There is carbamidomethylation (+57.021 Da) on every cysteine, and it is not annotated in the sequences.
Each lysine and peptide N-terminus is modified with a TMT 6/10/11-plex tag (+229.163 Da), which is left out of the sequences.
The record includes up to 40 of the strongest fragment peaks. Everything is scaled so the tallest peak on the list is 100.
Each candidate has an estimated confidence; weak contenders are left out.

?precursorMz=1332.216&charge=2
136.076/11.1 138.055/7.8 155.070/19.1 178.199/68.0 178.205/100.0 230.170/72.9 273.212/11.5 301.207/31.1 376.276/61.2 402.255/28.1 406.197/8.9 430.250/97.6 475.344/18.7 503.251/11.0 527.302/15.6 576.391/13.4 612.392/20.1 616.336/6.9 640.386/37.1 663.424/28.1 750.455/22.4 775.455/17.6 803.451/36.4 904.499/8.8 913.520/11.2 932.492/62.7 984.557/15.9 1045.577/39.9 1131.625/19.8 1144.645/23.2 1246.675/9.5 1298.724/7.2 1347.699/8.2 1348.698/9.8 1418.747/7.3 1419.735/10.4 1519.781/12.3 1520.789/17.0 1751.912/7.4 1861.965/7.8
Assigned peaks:
- y1 +K, 376.28
- y2 +V, 475.34
- y3 +T, 576.39
- y4 +S, 663.42
- y5 +S, 750.46
- y6 +Y, 913.52
- y7 +A, 984.56
- y8 +F, 1131.63
- y10 +TD, 1347.70
- y11 +A, 1418.75
- y12 +T, 1519.78
- b1 +A, 301.21
- b2 +E, 430.25
- b3 +P, 527.30
- b4 +L, 640.39
- b5 +Y, 803.45
- b6 +E, 932.49
- b7 +L, 1045.58
- b8 +V, 1144.65
- b10-H2O, 1298.72
- a1, 273.21
- a2, 402.26
- a4, 612.39
- a5, 775.46
- a6, 904.50
- int(LYE), 406.20
- int(EPLY), 503.25
- int(PLYEL), 616.34
- imm. Y, 136.08
- intact tag, 230.17
- y10 iso1, 1348.70
- y12 iso1, 1520.79
Proposed peptide: AEPLYELVTATDFAYSSTVK 99%
Calculated mass: 2662.4147 Da; Share of listed intensity explained: 78%; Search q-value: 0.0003; Source protein: Complement component C8 beta chain (C8b, Q8BH35); Protein positions: 466-485; Species: Mus musculus; Precursor neutral mass: 2662.417 Da

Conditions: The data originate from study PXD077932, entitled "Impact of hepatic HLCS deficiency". The biological material was derived from Mus musculus. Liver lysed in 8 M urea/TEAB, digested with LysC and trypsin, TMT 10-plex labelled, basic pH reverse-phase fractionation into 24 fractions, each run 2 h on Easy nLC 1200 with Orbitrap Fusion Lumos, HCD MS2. The protein sample was treated with trypsin for digestion. Run on Orbitrap Fusion Lumos, fragmented with HCD.